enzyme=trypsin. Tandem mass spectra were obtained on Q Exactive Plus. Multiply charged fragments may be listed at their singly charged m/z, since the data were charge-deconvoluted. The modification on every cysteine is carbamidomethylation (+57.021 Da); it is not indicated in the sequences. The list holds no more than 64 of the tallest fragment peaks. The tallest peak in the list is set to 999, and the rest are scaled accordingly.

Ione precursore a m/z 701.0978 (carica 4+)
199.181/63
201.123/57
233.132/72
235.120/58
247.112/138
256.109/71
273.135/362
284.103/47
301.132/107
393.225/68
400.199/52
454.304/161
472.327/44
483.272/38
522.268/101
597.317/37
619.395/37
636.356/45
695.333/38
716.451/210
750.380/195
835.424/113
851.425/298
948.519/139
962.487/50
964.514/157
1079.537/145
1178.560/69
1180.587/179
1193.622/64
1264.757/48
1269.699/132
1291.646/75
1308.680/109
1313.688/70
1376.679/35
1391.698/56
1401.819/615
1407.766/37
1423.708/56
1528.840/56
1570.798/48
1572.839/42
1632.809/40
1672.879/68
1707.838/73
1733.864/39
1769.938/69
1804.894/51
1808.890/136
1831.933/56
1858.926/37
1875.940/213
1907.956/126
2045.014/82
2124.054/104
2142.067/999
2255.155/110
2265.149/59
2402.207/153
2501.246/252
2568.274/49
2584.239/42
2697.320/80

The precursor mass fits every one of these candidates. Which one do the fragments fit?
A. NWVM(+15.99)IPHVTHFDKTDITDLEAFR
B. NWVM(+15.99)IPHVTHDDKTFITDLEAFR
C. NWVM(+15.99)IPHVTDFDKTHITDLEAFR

Option A: NWVM(+15.99)IPHVTHFDKTDITDLEAFR. Looking at matched b and y ions, we get 19 for A, 16 for B and 15 for C.

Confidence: 0.99
Interpreted peaks:
int(VT) 201.123
int(PH) 235.120
int(VM(+15.99)) 247.112
a2 273.135
b2-NH3 284.103
b2 301.132
y3 393.225
b3 400.199
y4 522.268
y6 750.380
y7 851.425
y8 964.514
y9 1079.537
y10 1180.587
y11-NH3 1291.646
y11 1308.680
y12 1423.708
y14 1707.838
y15 1808.890
y16 1907.956
y17 2045.014
y18-H2O 2124.054
y18 2142.067
y19 2255.155
y20 2402.207
y21 2501.246